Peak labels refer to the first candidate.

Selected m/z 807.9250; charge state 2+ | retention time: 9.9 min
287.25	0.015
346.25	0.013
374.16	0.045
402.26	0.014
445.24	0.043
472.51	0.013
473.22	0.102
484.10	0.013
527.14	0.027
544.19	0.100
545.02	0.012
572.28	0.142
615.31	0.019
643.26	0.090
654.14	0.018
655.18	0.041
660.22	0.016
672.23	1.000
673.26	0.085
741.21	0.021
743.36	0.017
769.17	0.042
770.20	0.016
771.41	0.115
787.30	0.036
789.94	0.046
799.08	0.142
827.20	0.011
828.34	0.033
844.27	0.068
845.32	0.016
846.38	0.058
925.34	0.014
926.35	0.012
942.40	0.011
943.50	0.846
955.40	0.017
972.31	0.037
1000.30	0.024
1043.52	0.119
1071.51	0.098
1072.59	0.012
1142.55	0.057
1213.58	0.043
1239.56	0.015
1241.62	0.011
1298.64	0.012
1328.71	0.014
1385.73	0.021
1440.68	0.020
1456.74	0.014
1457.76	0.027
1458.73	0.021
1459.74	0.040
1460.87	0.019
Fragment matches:
| m/z | ion |
|---|---|
| 544.19 | y5 |
| 672.23 | y7 |
| 787.30 | y8 |
| 844.27 | y9 |
| 972.31 | y10 |
| 1142.55 | y12 |
| 374.16 | b2 |
| 473.22 | b3 |
| 572.28 | b4 |
| 643.26 | b5 |
| 771.41 | b6 |
| 828.34 | b7 |
| 943.50 | b8 |
| 1071.51 | b10 |
| 1239.56 | b12 |
| 1440.68 | b14 |
| 527.14 | y5-NH3 |
| 655.18 | y7-NH3 |
| 769.17 | y8-H2O |
| 445.24 | a3 |
| 1043.52 | y11 or a10 |
| 799.08 | parent-H2O^2 |
| 545.02 | y5 isotope |
| 673.26 | y7 isotope |
| 845.32 | y9 isotope |
| 1072.59 | b10 isotope |
Plausible peptides:
1) [TMT6plex]-GSVVAQGN[Deamidated]GAPASNR - high
Formula: C63[13C]4H112N21[15N]O24 | Calculated monoisotopic mass: 1613.8324 Da | Intensity explained: 85% | Cleavages seen: 10 of 14 | Source protein: Adiponectin receptor protein 1 (ADIPOR1, Q96A54) | Location: 6-20 | Protein's organism: Homo sapiens | Precursor neutral mass: 1613.835 Da

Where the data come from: Derived from Homo sapiens. The sample: material: cells (streptavidin-enriched proximity-labeled proteins); genotype: doxycycline-inducible AT1R-APEX overexpression; extract: biotin-streptavidin enrichment; method: TMT multiplexed labeling, Orbitrap. Digestion was done with trypsin. The technique used to fragment the peptides was CID. Low-resolution MS/MS; allow 0.5 m/z on fragment masses.